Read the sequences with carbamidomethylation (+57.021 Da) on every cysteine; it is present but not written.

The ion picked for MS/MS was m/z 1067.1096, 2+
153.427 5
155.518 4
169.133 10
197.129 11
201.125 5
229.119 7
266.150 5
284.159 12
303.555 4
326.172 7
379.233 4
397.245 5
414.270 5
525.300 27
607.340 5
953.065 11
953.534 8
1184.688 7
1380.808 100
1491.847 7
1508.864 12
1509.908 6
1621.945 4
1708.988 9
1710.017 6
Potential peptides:
1. DIPVSLQPVLDTLLQLSGPK 0.90
Modified residues: none
Formula: C97H165N23O30
Calculated mass: 2132.2093 Da
Error: -2.2 ppm
Cleavages seen: 7 of 19
Protein match: WD repeat-containing protein 81 (Wdr81, A0A9J7GD94)
Order taken from the database: D1-I2, P8-V9, L10-K20
Annotation:
ion	m/z
y11	1184.69
y13 +PV	1380.81
y14 +Q	1508.86
y15 +L	1621.95
y16 +S	1708.99
y18^2 +PV	953.07
b2 +DI	229.12
b3 +P	326.17
y3-17	284.16
y14-17	1491.85
b6-18	607.34
a2	201.13
int. PV-28	169.13
int. PV	197.13
int. IPVS	397.25
int. PVSLQ	525.30

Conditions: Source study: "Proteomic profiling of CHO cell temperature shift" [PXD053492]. The analysed material came from Cricetulus griseus. Conditions of this sample: strain: CHO-K1 (monoclonal antibody producing); material: cells; medium: SFM-II; treatment: temperature shift to 31 °C. The digest was prepared with trypsin. Spectra were recorded on Orbitrap Eclipse using HCD fragmentation.